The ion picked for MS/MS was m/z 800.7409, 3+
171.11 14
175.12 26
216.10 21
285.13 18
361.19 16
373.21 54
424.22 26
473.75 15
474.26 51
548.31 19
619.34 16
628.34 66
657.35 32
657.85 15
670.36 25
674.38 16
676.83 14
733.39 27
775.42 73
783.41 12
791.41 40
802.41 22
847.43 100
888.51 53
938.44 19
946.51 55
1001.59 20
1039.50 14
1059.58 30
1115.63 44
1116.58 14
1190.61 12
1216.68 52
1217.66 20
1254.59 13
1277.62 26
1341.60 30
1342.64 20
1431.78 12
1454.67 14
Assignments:
  175.12 y1+ +R
  361.19 y3+ +AD
  474.26 y4+ +I
  628.34 y6+ +PG
  791.41 y7+ +Y
  938.44 y8+ +M[+15.9949]
  1039.50 y9+ +T
  1254.59 y12+ +GGT
  1341.60 y13+ +S
  1454.67 y14+ +L
  548.31 b4+
  619.34 b5+ +A
  733.39 b6+ +N
  847.43 b7+ +N
  424.22 b7++
  946.51 b8+ +V
  473.75 b8++
  1059.58 b9+ +L
  1277.62 y13-CH4SO+
  171.11 internal-GI
  216.10 internal-GGT
Peptide: K[+28.0313]DLYANNVLSGGTTM[+15.9949]YPGIADR, 85%
Formula: C104H166N28O35S
Calculated monoisotopic mass: 2399.1791 Da
Matched intensity: 55%
Backbone bonds with an ion: 14 of 21
Precursor neutral mass: 2399.201 Da
Order not fixed by the main ion series: K1-Y4, G11-T13, P17-G18, A20-D21

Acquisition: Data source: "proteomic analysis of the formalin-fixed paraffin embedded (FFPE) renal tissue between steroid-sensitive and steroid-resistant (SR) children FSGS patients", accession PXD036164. Sample species: Homo sapiens. Recorded for this sample: material: kidney biopsy, formalin-fixed paraffin-embedded; clinical group: focal segmental glomerulosclerosis (children). Digested with trypsin. Instrument = Q Exactive HF; fragmentation = HCD.